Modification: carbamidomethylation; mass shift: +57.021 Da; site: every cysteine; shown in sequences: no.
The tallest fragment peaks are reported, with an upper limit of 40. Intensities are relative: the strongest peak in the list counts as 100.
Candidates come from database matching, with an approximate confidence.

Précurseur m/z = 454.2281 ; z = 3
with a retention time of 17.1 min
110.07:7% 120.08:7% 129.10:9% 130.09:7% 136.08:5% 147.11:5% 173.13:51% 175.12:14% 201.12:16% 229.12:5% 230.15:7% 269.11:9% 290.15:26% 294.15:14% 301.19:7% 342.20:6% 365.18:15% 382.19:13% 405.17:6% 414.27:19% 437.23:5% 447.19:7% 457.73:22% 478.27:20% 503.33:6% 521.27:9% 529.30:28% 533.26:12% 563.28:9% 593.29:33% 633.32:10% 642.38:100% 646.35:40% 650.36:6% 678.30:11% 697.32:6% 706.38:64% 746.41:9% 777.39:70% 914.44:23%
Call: TTLMHMLKDDR
ID confidence: 99%
Other candidates: nothing close
Chemical formula: C56H97N17O18S2
Explained intensity: 32%
Bond coverage: 7 of 10
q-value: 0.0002
Residues the ladder does not order: T1-M4
Identified fragments: 777.39 -> y6; 646.35 -> y5; 290.15 -> y2; 914.44 -> y7; 457.73 -> y7^2+; 175.12 -> y1; 382.19 -> internal-LMH; 533.26 -> y4; 110.07 -> imm H; 697.32 -> b6-18; 405.17 -> y3

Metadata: The material is from Polytomella sp. SAG 198.80. The study asks which metabolic pathways let the non-photosynthetic green alga Polytomella sp. assimilate butyrate, a volatile fatty acid found in dark fermentation effluents. Cells were grown on acetate or butyrate at 1 gC/L, sampled in exponential phase and compared by label-free quantitative proteomics, with three biological replicates per carbon source. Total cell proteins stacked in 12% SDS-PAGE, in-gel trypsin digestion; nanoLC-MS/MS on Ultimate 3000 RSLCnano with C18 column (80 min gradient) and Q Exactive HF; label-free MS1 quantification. Sample details: strain: SAG 198.80; material: cells; medium: HAP medium with acetate (1 gC/L); time: exponential growth phase. enzyme=trypsin. For these measurements the instrument was Q Exactive HF.